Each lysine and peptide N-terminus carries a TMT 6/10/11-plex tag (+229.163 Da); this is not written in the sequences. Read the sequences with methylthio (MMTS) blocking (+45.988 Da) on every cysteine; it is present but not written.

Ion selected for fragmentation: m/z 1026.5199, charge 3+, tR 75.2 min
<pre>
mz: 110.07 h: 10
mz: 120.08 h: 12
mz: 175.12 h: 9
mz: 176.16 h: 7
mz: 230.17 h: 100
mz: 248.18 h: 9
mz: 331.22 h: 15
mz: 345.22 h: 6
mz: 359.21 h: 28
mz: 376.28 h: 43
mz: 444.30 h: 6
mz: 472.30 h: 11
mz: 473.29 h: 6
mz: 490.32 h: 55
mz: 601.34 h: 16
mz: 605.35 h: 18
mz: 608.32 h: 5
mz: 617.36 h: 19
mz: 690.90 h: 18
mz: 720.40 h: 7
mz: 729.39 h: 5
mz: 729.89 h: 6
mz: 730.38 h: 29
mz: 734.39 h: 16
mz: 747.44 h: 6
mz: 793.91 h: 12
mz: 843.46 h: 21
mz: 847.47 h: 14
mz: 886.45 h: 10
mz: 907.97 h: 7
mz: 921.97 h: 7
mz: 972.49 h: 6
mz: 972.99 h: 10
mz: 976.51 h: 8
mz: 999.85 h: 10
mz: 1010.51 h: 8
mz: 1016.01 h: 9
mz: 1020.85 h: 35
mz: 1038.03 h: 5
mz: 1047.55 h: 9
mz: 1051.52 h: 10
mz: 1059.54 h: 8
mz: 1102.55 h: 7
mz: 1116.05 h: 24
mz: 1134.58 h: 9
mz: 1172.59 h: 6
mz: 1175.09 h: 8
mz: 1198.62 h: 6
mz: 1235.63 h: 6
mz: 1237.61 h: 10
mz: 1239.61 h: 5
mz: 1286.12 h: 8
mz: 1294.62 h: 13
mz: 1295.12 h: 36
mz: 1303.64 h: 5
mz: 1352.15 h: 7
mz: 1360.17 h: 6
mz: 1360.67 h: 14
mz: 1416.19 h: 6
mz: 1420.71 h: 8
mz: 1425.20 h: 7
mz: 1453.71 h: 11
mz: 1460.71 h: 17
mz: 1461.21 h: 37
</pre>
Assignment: ELEEISERLEEAGGATSAQ[Ammonia-loss]VEM[Oxidation]NK
Reliability: 70%
Other candidates: something unlisted (30%)
Fragment annotation: [(230.17, "tag ion"), (331.22, "a1"), (359.21, "b1"), (376.28, "y1"), (444.30, "a2"), (472.30, "b2"), (473.29, "y2-NH3"), (490.32, "y2"), (601.34, "b3"), (608.32, "b8++"), (729.39, "b10++"), (729.89, "b10++ isotope"), (730.38, "b4"), (793.91, "b11++"), (843.46, "b5"), (886.45, "b14++"), (921.97, "b15++"), (972.49, "b16++"), (972.99, "b16++ isotope"), (1016.01, "b17++"), (1051.52, "b18++"), (1059.54, "b7"), (1198.62, "b8-NH3"), (1294.62, "b22++"), (1295.12, "b22++ isotope"), (1303.64, "y22++"), (1360.17, "y23++"), (1360.67, "y23++ isotope")]

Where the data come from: The sample was prepared from Mus musculus. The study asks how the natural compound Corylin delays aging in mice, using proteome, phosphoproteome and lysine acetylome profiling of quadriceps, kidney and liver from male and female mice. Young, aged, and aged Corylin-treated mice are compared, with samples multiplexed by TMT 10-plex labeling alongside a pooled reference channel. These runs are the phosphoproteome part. The sample: strain: C57BL/6J; material: quadriceps muscle; extract: TiO2 phosphopeptide enrichment (acetyl-lysine flow-through); sex: female; mixed groups: young, aged, aged + Corylin, pooled reference. The proteins had been digested by trypsin. The data come from Orbitrap Fusion Lumos.